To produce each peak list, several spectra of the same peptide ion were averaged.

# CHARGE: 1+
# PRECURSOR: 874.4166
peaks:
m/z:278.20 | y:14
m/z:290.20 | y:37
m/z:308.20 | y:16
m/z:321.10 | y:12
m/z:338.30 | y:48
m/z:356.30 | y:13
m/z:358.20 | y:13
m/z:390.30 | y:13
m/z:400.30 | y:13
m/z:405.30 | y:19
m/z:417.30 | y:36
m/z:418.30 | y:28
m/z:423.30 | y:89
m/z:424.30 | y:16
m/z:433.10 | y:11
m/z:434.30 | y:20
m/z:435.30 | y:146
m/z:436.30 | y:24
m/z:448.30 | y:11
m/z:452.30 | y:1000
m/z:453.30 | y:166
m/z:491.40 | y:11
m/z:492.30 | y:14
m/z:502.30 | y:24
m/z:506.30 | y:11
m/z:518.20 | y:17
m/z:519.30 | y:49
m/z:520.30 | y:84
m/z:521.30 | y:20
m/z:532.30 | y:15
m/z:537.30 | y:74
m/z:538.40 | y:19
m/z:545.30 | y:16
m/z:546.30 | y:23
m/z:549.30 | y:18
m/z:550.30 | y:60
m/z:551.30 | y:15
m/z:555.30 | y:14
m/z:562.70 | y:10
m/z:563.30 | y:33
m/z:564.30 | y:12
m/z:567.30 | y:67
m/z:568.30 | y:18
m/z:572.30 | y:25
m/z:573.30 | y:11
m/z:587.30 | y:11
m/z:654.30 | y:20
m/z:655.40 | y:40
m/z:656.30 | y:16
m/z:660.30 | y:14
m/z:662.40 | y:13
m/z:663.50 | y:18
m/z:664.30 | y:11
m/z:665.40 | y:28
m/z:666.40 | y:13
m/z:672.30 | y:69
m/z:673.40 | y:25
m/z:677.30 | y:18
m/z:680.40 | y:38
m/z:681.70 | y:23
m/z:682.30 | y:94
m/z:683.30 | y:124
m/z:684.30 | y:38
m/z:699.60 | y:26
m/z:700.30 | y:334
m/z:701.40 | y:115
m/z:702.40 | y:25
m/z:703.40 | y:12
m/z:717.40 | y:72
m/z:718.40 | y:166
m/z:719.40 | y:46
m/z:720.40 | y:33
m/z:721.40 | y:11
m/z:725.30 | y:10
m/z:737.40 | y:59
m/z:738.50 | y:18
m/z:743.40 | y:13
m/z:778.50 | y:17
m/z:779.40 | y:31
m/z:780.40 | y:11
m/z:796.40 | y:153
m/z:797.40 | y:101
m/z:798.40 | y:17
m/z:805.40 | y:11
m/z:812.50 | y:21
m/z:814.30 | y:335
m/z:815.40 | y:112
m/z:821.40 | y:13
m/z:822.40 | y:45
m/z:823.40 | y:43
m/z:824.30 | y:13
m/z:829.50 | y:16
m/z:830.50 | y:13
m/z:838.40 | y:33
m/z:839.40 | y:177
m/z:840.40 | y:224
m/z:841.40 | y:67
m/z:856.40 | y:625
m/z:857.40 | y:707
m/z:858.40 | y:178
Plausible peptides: {"HGLDNYR": "99%"}
Elemental formula: C37H55N13O12; Monoisotopic mass: 873.4093 Da; Intensity explained: 49%; Bonds covered: 2 of 6; Source protein: Lysozyme C (LYZ, P00698); Position in protein: 33-39; Protein's organism: Gallus gallus; Stretches of unproven order: H1-D4, N5-Y6
Peak assignments:
- b4, 423.30
- b4 M+1, 424.30
- y3-17, 435.30
- y3-17 M+1, 436.30
- y3, 452.30
- y3 M+1, 453.30
- b5-18, 519.30
- b6-18, 682.30
- b6, 700.30
- b6 M+1, 701.40
- precursor-18, 856.40
- precursor-17, 857.40

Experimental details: The sample originates from Gallus gallus. The technique used to fragment the peptides was CID. Fragment m/z values are accurate only to about 0.5.